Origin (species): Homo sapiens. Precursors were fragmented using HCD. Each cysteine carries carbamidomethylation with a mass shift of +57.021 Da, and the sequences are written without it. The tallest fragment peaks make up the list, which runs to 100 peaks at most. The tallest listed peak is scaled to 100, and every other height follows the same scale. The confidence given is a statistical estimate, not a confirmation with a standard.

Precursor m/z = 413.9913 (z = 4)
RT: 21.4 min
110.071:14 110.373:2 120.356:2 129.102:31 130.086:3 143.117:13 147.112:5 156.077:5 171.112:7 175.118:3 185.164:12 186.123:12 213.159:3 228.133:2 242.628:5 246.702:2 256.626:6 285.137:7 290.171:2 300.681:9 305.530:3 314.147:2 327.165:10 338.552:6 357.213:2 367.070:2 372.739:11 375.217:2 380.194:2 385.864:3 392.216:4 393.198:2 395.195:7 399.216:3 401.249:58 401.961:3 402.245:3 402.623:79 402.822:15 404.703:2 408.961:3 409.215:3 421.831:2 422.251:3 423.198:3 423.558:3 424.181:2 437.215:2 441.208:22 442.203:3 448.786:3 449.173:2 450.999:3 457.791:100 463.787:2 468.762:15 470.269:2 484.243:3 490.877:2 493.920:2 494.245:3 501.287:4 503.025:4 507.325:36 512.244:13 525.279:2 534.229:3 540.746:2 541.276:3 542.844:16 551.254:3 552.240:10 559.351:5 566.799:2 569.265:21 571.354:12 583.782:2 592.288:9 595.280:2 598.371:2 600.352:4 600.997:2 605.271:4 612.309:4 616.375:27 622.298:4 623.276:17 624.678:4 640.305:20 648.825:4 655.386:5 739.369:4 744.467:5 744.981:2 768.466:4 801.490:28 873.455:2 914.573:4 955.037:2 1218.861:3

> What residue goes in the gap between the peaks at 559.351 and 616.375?
gap=57.024; residue=glycine (G); residue mass=57.021

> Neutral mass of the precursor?
Neutral mass = 4 × (m/z − 1.00728) = 1651.936 Da.

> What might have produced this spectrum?
[Gln->pyro-Glu]-QSKNAGAVIGKGGKNIK
Match confidence: high, 99%

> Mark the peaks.
147.11 [y(1)+], 559.35 [y(5)+], 616.38 [y(6)+], 744.47 [y(7)+], 372.74 [y(7)++], 801.49 [y(8)+], 401.25 [y(8)++], 914.57 [y(9)+], 457.79 [y(9)++], 305.53 [y(9)+++], 507.33 [y(10)++], 338.55 [y(10)+++], 542.84 [y(11)++], 571.35 [y(12)++], 327.17 [b(3)+], 441.21 [b(4)+], 512.24 [b(5)+], 256.63 [b(5)++], 569.27 [b(6)+], 285.14 [b(6)++], 640.31 [b(7)+], 739.37 [b(8)+], 129.10 [y(1)-H2O+], 130.09 [y(1)-NH3+], 357.21 [y(3)-NH3+], 655.39 [y(14)-NH3++], 423.20 [b(4)-H2O+], 424.18 [b(4)-NH3+], 551.25 [b(6)-H2O+], 552.24 [b(6)-NH3+], 622.30 [b(7)-H2O+], 623.28 [b(7)-NH3+], 612.31 [a(7)+], 143.12 [internal-AV-CO], 171.11 [internal-AV], 185.16 [internal-VI-CO], 186.12 [internal-GK], 213.16 [internal-VI], 228.13 [internal-NI], 314.15 [internal-NAGA]

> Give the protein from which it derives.
Heterogeneous nuclear ribonucleoprotein K (HNRNPK, P61978), residues 50 to 66.